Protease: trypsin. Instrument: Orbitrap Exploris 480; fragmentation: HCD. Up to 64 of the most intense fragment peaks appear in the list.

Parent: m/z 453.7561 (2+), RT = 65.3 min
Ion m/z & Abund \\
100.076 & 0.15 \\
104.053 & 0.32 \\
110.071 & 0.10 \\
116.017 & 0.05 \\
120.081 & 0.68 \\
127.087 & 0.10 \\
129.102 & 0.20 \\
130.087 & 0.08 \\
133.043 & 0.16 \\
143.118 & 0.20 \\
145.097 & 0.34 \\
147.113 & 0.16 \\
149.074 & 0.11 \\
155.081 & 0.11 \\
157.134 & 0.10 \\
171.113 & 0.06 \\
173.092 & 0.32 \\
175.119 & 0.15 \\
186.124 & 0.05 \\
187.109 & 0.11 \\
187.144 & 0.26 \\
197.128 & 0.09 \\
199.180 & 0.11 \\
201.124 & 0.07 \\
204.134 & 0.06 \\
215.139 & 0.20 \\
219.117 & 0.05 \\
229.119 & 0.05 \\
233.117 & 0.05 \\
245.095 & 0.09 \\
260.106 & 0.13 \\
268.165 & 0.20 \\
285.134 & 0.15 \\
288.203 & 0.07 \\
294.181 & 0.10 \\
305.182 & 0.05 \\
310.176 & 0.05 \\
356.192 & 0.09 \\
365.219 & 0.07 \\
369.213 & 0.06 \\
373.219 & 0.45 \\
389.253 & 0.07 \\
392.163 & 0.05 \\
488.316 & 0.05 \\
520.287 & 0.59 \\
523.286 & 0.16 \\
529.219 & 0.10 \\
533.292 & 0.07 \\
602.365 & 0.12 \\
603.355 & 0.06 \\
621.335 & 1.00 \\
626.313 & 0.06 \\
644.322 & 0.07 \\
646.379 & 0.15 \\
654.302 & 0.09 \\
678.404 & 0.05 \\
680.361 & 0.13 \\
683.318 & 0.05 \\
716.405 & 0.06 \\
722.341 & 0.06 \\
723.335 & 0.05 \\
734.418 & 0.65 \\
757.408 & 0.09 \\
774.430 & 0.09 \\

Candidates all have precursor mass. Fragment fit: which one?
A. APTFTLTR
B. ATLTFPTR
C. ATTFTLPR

Answer: B, ATLTFPTR. Match counts for b and y ions: 2 for A, 6 for B and 3 for C.

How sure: 99%
Explained peaks: 621.335 is y5; 120.081 is imm F; 734.418 is y6; 520.287 is y4; 373.219 is y3; 145.097 is a2; 173.092 is b2; 187.144 is internal TL-CO; 215.139 is internal TL; 268.165 is b3-H2O; 175.119 is y1; 155.081 is b2-H2O; 356.192 is y3-NH3; 197.128 is internal TL-H2O; 369.213 is b4-H2O; 716.405 is y6-H2O
Looks chimeric with: MQIDLTGK (2+), giving 147.113 is y1; 204.134 is y2; 260.106 is b2; 305.182 is y3; 533.292 is y5; 646.379 is y6; 774.430 is y7